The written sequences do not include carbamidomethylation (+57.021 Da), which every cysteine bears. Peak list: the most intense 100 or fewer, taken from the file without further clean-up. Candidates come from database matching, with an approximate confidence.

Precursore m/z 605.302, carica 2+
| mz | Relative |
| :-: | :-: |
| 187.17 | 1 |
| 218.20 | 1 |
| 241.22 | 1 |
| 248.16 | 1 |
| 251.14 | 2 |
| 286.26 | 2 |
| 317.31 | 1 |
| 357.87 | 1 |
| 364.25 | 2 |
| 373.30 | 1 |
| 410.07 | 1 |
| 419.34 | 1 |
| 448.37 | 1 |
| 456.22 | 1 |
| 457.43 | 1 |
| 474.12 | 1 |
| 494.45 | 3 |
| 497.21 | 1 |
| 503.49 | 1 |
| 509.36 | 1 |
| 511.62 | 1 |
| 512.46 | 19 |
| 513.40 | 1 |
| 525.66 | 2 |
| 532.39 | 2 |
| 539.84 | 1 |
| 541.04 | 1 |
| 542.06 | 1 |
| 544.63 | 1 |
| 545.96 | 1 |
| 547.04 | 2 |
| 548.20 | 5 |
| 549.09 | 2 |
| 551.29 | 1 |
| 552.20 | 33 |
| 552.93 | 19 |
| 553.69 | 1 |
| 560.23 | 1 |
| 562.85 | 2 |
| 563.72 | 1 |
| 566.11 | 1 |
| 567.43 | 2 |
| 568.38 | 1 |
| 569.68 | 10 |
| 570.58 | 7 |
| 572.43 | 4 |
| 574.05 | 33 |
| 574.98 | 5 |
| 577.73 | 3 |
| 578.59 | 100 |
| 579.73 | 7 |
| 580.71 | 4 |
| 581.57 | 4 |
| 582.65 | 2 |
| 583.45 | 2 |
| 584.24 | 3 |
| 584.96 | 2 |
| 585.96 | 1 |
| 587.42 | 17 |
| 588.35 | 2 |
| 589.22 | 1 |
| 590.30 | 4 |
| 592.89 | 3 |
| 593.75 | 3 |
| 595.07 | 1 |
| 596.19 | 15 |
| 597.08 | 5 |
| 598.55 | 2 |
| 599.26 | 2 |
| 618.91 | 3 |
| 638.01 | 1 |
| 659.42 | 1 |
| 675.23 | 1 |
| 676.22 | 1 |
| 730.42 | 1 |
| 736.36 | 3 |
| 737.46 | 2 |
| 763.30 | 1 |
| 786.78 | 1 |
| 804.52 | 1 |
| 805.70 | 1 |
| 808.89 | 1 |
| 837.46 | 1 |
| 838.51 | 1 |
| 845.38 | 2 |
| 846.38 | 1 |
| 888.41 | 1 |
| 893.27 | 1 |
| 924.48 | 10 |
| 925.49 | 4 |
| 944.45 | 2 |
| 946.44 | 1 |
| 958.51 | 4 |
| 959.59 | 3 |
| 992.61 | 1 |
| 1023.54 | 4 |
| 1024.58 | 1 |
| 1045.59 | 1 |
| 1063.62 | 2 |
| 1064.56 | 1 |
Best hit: SVVSTQCMVAK
Confidence: almost certain, 99%
Intensity explained: 21%
Bonds covered: 4 of 10
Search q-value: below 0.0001
Protein: Glycosyltransferase 2-like domain-containing protein (B2M23_18665, A0AAC9QXC2)
Taxon: Eubacterium limosum
Neutral mass: 1208.589 Da
Peak labels: y6 736.36, y8 924.48, y9 1023.54, y9++ 512.46, b3 286.26, b10 1063.62, y5-H2O 590.30, y10-H2O++ 552.93, b6-H2O 584.24, parent-H2O++ 596.19, y6 isotope 737.46, y8 isotope 925.49, y9 isotope 1024.58, b10 isotope 1064.56

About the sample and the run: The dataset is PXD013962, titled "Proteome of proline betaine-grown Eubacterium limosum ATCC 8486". The sample originates from Eubacterium limosum. Anaerobic cultures harvested at OD600 0.45; cryogrinding, RIPA and urea/thiourea lysis, TCA precipitation, trypsin digestion; 2D LC (high-pH C18, 8 fractions, then low-pH C18) on Orbitrap Fusion with CID/ETD ion-trap MS2. Enzyme: trypsin. Mass spectrometer used: Orbitrap Fusion. Low-resolution MS/MS; allow 0.5 m/z on fragment masses.